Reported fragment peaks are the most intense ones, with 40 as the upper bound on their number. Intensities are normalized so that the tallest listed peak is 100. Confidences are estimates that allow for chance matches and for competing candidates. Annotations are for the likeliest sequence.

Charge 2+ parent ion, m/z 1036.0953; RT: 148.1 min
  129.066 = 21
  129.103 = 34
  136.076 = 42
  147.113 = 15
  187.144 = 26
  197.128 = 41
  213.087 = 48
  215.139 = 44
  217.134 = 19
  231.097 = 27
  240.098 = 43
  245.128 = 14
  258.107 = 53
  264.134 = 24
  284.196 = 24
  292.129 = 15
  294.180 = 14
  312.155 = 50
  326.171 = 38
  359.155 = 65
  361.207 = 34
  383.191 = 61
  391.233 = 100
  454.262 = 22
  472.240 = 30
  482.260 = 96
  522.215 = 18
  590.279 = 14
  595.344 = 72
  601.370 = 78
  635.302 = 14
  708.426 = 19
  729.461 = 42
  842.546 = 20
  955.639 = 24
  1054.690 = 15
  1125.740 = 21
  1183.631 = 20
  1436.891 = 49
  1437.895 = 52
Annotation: 147.113: y1 +K, 294.180: y2 +F, 391.233: y3 +P, 601.370: y5 +PL, 729.461: y6 +K, 842.546: y7 +I, 955.639: y8 +I, 1054.690: y9 +V, 1125.740: y10 +A, 1436.891: y13 +PDV, 215.139: b2 +IT, 472.240: b4 +EQ, 635.302: b5 +Y, 129.103: y1-H2O, 197.128: b2-H2O, 326.171: b3-H2O, 187.144: a2, 213.087: PD internal, 217.134: PF-CO internal, 231.097: TE internal, 240.098: EQ-H2O internal, 245.128: PF internal, 258.107: EQ internal, 264.134: QY-CO internal, 284.196: AVI internal, 292.129: QY internal, 312.155: PDV internal, 359.155: TEQ internal, 383.191: PDVA internal, 482.260: PDVAV internal, 522.215: TEQY internal, 595.344: PDVAVI internal, 136.076: imm Y, 1437.895: y13 isotope
Top hit: ITEQYPDVAVIIKPLPFK
Confidence: firm
Chemical formula: C100H159N21O26; Monoisotopic mass: 2070.1765 Da; Precursor error: -0.2 ppm; Backbone bonds with an ion: 12 of 17; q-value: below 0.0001; Measured neutral mass: 2070.176 Da; Residues the ladder does not order: I1-T2, E3-Q4, P6-V8, P14-L15

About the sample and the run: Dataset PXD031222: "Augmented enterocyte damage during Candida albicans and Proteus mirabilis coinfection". The study covers Candida albicans and Proteus mirabilis HI4320. Sample details: strain: HI4320; medium: KBM cell culture medium; treatment: none (unconditioned medium); time: 5 h. Enzymatic digestion was performed using trypsin. The peptides were measured on Q Exactive HF.